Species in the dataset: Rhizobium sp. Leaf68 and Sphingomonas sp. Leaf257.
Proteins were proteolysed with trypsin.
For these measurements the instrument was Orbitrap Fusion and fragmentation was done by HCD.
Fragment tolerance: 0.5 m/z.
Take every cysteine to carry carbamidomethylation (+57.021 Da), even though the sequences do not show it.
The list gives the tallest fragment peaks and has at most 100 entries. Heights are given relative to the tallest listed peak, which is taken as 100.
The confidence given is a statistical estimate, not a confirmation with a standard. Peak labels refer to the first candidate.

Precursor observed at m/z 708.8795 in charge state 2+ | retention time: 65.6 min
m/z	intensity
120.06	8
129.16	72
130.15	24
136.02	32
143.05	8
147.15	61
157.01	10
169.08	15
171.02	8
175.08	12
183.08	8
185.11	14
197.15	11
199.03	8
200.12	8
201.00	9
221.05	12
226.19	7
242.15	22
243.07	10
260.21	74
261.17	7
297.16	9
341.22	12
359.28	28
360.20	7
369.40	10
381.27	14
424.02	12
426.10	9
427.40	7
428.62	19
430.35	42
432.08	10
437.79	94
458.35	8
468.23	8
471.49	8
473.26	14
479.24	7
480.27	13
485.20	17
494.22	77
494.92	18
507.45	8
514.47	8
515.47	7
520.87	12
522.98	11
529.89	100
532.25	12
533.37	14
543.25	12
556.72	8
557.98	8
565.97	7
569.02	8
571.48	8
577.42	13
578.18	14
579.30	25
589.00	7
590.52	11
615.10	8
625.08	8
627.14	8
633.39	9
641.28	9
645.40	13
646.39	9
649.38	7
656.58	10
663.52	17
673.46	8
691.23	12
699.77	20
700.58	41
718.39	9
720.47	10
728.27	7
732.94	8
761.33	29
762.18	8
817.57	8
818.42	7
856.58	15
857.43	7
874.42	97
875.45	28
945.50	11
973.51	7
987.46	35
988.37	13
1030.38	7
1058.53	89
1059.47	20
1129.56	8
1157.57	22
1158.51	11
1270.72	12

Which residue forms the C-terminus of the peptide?
Residue: lysine (K).

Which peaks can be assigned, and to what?
147.15  y1
260.21  y2
359.28  y3
430.35  y4
656.58  y6
856.58  y8
432.08  b3
761.33  b6
874.42  b7
437.79  b7++
987.46  b8
494.22  b8++
1058.53  b9
529.89  b9++
1157.57  b10
1270.72  b11
129.16  y1-H2O
242.15  y2-H2O
341.22  y3-H2O
543.25  b4-H2O
1129.56  a10
699.77  parent-H2O++
360.20  y3 isotope
762.18  b6 isotope
875.45  b7 isotope
988.37  b8 isotope
1059.47  b9 isotope
1158.51  b10 isotope

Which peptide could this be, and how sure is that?
- CRDEAELIAVLK (99%)

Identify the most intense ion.
m/z 529.89 is assigned as b9++, that is, the first 9 residues (CRDEAELIA), charge 2+.

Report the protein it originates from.
Aldehyde dehydrogenase (NADP(+)) (N4G62_05150, A0ABU5LN93, Sphingomonas sanguinis), residues 387 to 398.

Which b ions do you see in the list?
b3, b6, b7, b8, b9, b10 and b11.